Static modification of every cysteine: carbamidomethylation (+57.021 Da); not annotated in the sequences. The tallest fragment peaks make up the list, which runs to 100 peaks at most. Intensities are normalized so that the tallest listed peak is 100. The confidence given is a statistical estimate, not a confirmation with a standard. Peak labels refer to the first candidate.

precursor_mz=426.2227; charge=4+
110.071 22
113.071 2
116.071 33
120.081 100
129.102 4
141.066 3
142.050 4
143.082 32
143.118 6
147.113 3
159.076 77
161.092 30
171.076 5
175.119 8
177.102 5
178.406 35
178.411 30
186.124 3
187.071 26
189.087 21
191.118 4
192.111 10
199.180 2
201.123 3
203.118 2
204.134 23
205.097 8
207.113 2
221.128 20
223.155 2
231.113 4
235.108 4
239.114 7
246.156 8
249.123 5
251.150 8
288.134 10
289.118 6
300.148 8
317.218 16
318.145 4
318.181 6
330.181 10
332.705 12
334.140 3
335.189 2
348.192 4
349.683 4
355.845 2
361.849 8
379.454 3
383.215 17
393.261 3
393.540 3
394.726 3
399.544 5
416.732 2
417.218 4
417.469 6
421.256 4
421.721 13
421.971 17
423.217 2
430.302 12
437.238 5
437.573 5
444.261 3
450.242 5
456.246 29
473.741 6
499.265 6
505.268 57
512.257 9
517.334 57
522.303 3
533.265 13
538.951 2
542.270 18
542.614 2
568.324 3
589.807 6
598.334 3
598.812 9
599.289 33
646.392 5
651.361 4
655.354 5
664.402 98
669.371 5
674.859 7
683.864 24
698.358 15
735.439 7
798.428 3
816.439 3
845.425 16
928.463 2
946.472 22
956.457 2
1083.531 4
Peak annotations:
y1: 175.12
y2: 246.16
y3: 383.22
y3++: 192.11
y4: 512.26
y5: 599.29
y5++: 300.15
y6: 698.36
y6++: 349.68
y7: 845.43
y7++: 423.22
y8: 946.47
y8++: 473.74
y9: 1083.53
y9++: 542.27
y9+++: 361.85
y10++: 598.81
y10+++: 399.54
y11++: 655.35
y11+++: 437.24
y12++: 683.86
y12+++: 456.25
y13+++: 505.27
y14+++: 538.95
b2: 189.09
y8-H2O: 928.46
y9-H2O++: 533.27
y10-H2O++: 589.81
y12-H2O++: 674.86
b2-H2O: 171.08
b3-H2O: 318.15
a2: 161.09
precursor-H2O++++: 421.72
precursor-NH3++++: 421.97
int FG-CO: 177.10
int FG: 205.10
int TF-CO: 221.13
int LH-CO: 223.16
int TF-H2O: 231.11
int HT: 239.11
int TF: 249.12
int LH: 251.15
int FGL: 318.18
int TFV-H2O: 330.18
int TFV: 348.19
int GLLH: 421.26
int LHTF: 499.27
imm H: 110.07
imm F: 120.08
y11+++ isotope: 437.57
Top hit: STFGLLHTFVSEHAR
Assignment confidence: secure
Other contenders: none
Molecular formula: C77H116N22O22
Calculated monoisotopic mass: 1700.8635 Da
Explained intensity: 53%
Cleavages seen: 14 of 14
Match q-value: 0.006
Protein's organism: Homo sapiens
Measured neutral mass: 1700.862 Da
Specificity: one end was not made by the enzyme
Order not shown by the fragments: none

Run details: The sample analysed here came from Homo sapiens. Experimental condition: strain: U2OS; material: cells; genotype: DMXL1-mNeonGreen tagged; extract: anti-mNeonGreen immunoprecipitate, DSSO cross-linked peptides. The sample was digested using trypsin. Instrument and fragmentation method: Orbitrap Fusion Lumos, HCD.